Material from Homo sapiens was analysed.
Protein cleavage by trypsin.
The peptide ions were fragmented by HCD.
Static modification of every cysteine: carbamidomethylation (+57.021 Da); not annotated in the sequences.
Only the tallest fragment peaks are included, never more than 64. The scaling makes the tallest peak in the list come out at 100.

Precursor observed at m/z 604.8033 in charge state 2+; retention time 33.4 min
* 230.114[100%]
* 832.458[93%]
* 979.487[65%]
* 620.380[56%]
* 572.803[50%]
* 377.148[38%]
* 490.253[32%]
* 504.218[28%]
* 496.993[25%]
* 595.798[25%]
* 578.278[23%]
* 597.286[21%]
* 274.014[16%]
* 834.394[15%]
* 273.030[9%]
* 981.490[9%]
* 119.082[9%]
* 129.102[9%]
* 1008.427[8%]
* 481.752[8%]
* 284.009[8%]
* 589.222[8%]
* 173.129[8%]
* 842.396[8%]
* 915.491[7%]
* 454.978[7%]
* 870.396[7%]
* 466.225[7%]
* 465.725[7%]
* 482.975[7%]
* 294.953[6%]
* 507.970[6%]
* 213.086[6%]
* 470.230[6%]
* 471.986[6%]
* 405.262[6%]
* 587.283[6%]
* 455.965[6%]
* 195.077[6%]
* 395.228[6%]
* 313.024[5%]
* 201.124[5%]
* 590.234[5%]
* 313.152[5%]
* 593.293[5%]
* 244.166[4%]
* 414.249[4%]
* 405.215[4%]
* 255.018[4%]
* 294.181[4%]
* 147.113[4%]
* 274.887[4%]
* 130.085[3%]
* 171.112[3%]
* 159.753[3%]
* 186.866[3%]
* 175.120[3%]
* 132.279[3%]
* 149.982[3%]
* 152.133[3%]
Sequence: TQM[Oxidation]PDPKTFK
Estimated confidence: 99%
Formula: C53H85N13O17S; Monoisotopic mass: 1207.5907 Da; Error: +1.1 ppm; Intensity explained: 60%; Cleavages seen: 6 of 9; Species: Homo sapiens; Measured neutral mass: 1207.592 Da; Stretches of unproven order: T1-Q2, P4-D5, P6-K7
Fragment assignments: y1-H2O = 129.10, y1-NH3 = 130.09, y1 = 147.11, b2-NH3 = 213.09, b2 = 230.11, y2 = 294.18, b3-CH4SO = 313.15, b3 = 377.15, y3 = 395.23, y8++ = 490.25, parent-CH4SO++ = 572.80, b5 = 589.22, parent-H2O++ = 595.80, y5 = 620.38, y7 = 832.46, y8-CH4SO = 915.49, y8 = 979.49